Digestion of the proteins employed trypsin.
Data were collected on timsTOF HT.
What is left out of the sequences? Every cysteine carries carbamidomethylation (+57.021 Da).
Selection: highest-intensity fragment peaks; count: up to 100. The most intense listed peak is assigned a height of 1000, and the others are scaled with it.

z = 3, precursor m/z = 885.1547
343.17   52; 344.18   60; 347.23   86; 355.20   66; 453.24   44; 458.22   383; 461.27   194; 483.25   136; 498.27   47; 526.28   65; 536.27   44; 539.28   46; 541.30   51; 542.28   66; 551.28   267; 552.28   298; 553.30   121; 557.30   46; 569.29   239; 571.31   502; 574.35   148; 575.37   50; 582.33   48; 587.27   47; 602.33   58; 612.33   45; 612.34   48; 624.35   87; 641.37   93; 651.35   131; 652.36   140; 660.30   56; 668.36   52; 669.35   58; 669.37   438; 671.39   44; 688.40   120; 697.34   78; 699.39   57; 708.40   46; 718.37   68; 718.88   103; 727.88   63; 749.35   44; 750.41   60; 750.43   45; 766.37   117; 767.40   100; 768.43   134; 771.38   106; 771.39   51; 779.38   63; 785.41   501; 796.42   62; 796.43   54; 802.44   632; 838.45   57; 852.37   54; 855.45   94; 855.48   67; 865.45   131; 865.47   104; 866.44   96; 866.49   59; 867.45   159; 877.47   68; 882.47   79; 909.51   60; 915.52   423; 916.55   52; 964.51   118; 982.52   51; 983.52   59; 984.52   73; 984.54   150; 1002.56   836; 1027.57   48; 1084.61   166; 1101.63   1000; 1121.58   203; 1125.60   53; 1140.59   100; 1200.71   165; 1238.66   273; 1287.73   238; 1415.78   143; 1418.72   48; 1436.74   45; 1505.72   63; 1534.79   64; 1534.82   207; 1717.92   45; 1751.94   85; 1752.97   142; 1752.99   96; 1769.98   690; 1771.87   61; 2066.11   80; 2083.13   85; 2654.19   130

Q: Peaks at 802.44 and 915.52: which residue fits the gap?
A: With a residue mass of 113.08, leucine or isoleucine (L/I) matches the gap of 113.08.

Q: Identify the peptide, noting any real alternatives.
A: {"TEINIVDVPSAVQSVVSLNNINSLK": "99%"}

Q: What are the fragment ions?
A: 344.18 = b3, 347.23 = y3, 355.20 = internal-VPSA, 458.22 = b4, 461.27 = y4, 483.25 = internal-PSAVQ, 553.30 = b5-H2O, 571.31 = b5, 574.35 = y5, 652.36 = b6-H2O, 688.40 = y6, 699.39 = y13-H2O++, 708.40 = y13++, 767.40 = b7-H2O, 785.41 = b7, 802.44 = y7, 867.45 = b8-NH3, 915.52 = y8, 983.52 = y19-H2O++, 984.54 = y9-H2O, 1002.56 = y9, 1084.61 = y10-NH3, 1101.63 = y10, 1121.58 = b11-H2O, 1200.71 = y11, 1238.66 = b12, 1287.73 = y12, 1415.78 = y13, 1436.74 = b14-NH3, 1534.82 = b15-H2O, 1752.97 = y17-NH3, 1769.98 = y17, 2066.11 = y20-NH3, 2083.13 = y20

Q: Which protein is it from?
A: Insulinase family protein (D1631_15240, A0A3M7TJA9), residues 261 to 285 (shared; other genes: 1).

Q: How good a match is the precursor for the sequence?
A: The calculated m/z equals 885.1517; accordingly, the error equals +3.3 ppm.